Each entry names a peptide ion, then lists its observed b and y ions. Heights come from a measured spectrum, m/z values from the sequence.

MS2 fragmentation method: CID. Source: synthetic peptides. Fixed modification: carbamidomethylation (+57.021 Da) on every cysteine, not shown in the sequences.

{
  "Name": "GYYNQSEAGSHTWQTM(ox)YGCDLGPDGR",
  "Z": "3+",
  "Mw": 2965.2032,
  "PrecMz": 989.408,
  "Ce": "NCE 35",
  "peaks": [[347.167, 370, "y3"], [384.155, 555, "b3"], [444.220, 1852, "y4"], [445.195, 370, "y8^2+"], [473.706, 185, "y9^2+"], [498.198, 185, "b4"], [501.242, 5557, "y5"], [555.238, 370, "y10^2+"], [597.744, 370, "b11^2+"], [614.326, 3147, "y6"], [626.257, 1111, "b5"], [628.755, 741, "y11^2+"], [648.268, 370, "b12^2+"], [679.279, 1852, "y12^2+"], [713.289, 926, "b6"], [729.353, 1852, "y7"], [741.308, 741, "b13^2+"], [743.308, 555, "y13^2+"], [805.337, 1482, "b14^2+"], [836.348, 1111, "y14^2+"], [842.332, 1296, "b7"], [855.861, 741, "b15^2+"], [889.383, 2407, "y8"], [913.369, 926, "b8"], [929.378, 2964, "b16^2+"], [946.405, 7036, "y9"], [955.401, 2222, "y16^2+"], [970.390, 1111, "b9"], [998.917, 555, "y17^2+"], [1010.910, 1482, "b17^2+"], [1027.428, 4075, "y18^2+"], [1039.421, 1666, "b18^2+"], [1062.947, 5186, "y19^2+"], [1109.468, 5186, "y10"], [1119.436, 2593, "b19^2+"], [1127.468, 3147, "y20^2+"], [1170.984, 10000, "y21^2+"], [1176.950, 1852, "b20^2+"], [1194.481, 926, "b11"], [1233.492, 6665, "b21^2+"], [1235.013, 2964, "y22^2+"], [1256.503, 1296, "y11"], [1262.002, 2593, "b22^2+"], [1292.035, 5000, "y23^2+"], [1295.529, 555, "b12"], [1357.551, 2407, "y12"], [1368.042, 4260, "b24^2+"], [1373.566, 1852, "y24^2+"], [1396.553, 555, "b25^2+"], [1481.608, 1482, "b13"], [1485.610, 555, "y13"], [1609.667, 1666, "b14"], [1710.714, 555, "b15"], [1772.737, 185, "y15"]]
}

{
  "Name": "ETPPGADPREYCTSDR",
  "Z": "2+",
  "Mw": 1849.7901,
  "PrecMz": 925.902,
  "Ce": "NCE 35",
  "peaks": [[592.262, 10000, "y9^2+"], [668.289, 300, "b7"], [762.331, 100, "y13^2+"], [801.320, 300, "y6"], [810.857, 600, "y14^2+"], [861.381, 1000, "y15^2+"], [930.362, 100, "y7"], [1183.516, 1700, "y9"], [1676.686, 200, "b15"]]
}

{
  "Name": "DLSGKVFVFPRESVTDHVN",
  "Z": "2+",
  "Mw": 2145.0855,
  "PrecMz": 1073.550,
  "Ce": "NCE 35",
  "peaks": [[369.188, 400, "y3"], [484.215, 100, "y4"], [501.267, 300, "b5"], [585.263, 200, "y5"], [600.335, 900, "b6"], [731.888, 100, "b13^2+"], [747.404, 600, "b7"], [771.363, 200, "y7"], [823.420, 200, "y14^2+"], [846.472, 900, "b8"], [887.468, 100, "y15^2+"], [889.460, 700, "b16^2+"], [900.406, 400, "y8"], [915.979, 400, "y16^2+"], [957.989, 3201, "b17^2+"], [959.495, 1000, "y17^2+"], [993.540, 2600, "b9"], [1007.523, 10000, "b18^2+"], [1016.037, 2800, "y18^2+"], [1056.507, 2300, "y9"], [1153.560, 1801, "y10"], [1300.628, 2200, "y11"], [1375.737, 300, "b12"], [1399.696, 700, "y12"], [1546.765, 1200, "y13"], [1561.837, 500, "b14"], [1645.833, 600, "y14"], [1662.885, 200, "b15"], [1777.912, 1400, "b16"]]
}

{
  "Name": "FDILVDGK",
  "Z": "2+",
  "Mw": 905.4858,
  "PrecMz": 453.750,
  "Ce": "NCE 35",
  "peaks": [[204.134, 900, "y2"], [263.103, 4700, "b2"], [319.161, 1801, "y3"], [322.703, 500, "y6^2+"], [376.187, 2800, "b3"], [418.230, 4299, "y4"], [489.271, 1300, "b4"], [531.314, 6699, "y5"], [588.339, 1000, "b5"], [644.398, 10000, "y6"], [703.366, 800, "b6"], [759.425, 1200, "y7"], [760.388, 500, "b7"]]
}

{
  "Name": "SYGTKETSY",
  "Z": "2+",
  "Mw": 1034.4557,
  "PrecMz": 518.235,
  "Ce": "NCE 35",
  "peaks": [[182.081, 1200, "y1"], [251.103, 3501, "b2"], [269.113, 1000, "y2"], [308.124, 400, "b3"], [370.161, 200, "y3"], [384.182, 400, "b7^2+"], [409.172, 600, "b4"], [427.698, 100, "b8^2+"], [474.719, 500, "y8^2+"], [499.203, 200, "y4"], [537.267, 200, "b5"], [627.298, 1000, "y5"], [666.309, 300, "b6"], [728.346, 800, "y6"], [767.357, 3501, "b7"], [785.368, 10000, "y7"], [854.389, 3201, "b8"]]
}

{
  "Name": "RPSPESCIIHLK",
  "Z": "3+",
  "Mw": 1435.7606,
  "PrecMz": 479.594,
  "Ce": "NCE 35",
  "peaks": [[254.161, 1666, "b2"], [260.197, 833, "y2"], [392.231, 6250, "y6^2+"], [397.256, 1250, "y3"], [407.679, 417, "b7^2+"], [435.747, 2500, "y7^2+"], [464.221, 833, "b8^2+"], [510.340, 2917, "y4"], [567.289, 2084, "b5"], [589.293, 10000, "b10^2+"], [592.311, 417, "y10^2+"], [623.424, 2084, "y5"], [645.835, 1666, "b11^2+"], [654.321, 1250, "b6"], [783.455, 833, "y6"], [814.351, 1250, "b7"], [870.487, 417, "y7"]]
}

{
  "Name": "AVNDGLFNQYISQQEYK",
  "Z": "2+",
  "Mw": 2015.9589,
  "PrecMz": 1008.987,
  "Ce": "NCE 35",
  "peaks": [[310.176, 400, "y2"], [400.183, 600, "b4"], [439.219, 500, "y3"], [457.204, 400, "b5"], [529.761, 200, "y8^2+"], [567.277, 1000, "y4"], [570.288, 500, "b6"], [593.791, 100, "y9^2+"], [695.336, 700, "y5"], [717.357, 800, "b7"], [724.346, 900, "y11^2+"], [782.368, 10000, "y6"], [809.399, 400, "y13^2+"], [831.400, 1100, "b8"], [866.912, 400, "y14^2+"], [895.452, 3201, "y7"], [923.934, 1899, "y15^2+"], [959.458, 1500, "b9"], [973.468, 1200, "y16^2+"], [1058.515, 3501, "y8"], [1122.521, 1100, "b10"], [1186.574, 2100, "y9"], [1235.605, 2500, "b11"], [1300.617, 3701, "y10"], [1322.638, 200, "b12"], [1447.685, 3601, "y11"], [1450.696, 700, "b13"], [1560.769, 600, "y12"], [1578.755, 400, "b14"], [1617.791, 600, "y13"], [1707.797, 200, "b15"], [1732.818, 300, "y14"], [1870.861, 500, "b16"]]
}